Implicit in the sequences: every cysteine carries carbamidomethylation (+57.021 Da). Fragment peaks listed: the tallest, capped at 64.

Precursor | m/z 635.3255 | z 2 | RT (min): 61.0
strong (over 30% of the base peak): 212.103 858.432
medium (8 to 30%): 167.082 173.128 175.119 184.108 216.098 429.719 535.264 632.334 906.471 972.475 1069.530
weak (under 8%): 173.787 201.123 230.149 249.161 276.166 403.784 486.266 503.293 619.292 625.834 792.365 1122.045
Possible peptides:
* SIPNPEEQVTR, near certain
Mods: none
Chemical formula: C53H88N16O20
Calculated mass: 1268.6361 Da
Bond coverage: 7 of 10
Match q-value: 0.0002
Source protein: RNA polymerase sigma factor SigA (rpoD, O67464)
Position in protein: 490-500
Species: Aquifex aeolicus
Annotation:
mz,ion
175.119,y1
276.166,y2
503.293,y4
632.334,y5
858.432,y7
429.719,y7^2
972.475,y8
1069.530,y9
535.264,y9^2
201.123,b2
486.266,y4-17
173.128,a2
184.108,internal-PN-28
212.103,internal-PN

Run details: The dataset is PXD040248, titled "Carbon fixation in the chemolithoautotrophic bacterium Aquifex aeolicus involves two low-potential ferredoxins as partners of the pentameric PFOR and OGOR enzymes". The specimen is from Aquifex aeolicus. Sample details: strain: VF5; material: cells; medium: SME mineral medium with H2/CO2 and thiosulfate; time: late exponential phase; extract: soluble fraction. Enzymatic digestion was performed using trypsin. Instrument used: Q Exactive. Fragmentation used: HCD.